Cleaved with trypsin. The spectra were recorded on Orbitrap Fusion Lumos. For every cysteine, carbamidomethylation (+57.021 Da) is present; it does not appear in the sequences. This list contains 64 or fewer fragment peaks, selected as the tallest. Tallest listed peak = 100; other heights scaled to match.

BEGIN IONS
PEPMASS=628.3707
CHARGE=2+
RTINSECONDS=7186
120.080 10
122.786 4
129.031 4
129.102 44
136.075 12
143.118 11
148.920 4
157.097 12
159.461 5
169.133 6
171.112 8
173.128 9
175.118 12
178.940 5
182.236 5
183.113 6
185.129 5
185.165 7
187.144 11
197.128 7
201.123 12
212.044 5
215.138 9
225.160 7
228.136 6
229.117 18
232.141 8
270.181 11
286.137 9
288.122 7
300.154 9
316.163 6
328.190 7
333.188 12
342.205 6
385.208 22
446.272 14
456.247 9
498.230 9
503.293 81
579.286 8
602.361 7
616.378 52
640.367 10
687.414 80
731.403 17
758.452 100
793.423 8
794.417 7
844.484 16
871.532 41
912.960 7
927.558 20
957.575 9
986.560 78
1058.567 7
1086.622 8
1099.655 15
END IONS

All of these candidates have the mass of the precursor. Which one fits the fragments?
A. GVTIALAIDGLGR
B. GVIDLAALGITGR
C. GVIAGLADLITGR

Best fit: B
b and y ions that find a matching peak: 4 for A, 15 for B and 8 for C.

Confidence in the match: 0.99
Assignments: 129.102: a2; 143.118: internal LG-CO; 157.097: b2; 171.112: internal LG; 175.118: y1; 185.129: internal LA; 187.144: internal IT-CO; 197.128: internal IT-H2O; 201.123: internal ID-CO; 215.138: internal IT; 229.117: internal ID; 232.141: y2; 270.181: b3; 300.154: internal DLA; 316.163: y3-NH3; 333.188: y3; 342.205: internal IDL; 385.208: b4; 446.272: y4; 503.293: y5; 616.378: y6; 640.367: b7; 687.414: y7; 758.452: y8; 871.532: y9; 986.560: y10; 1099.655: y11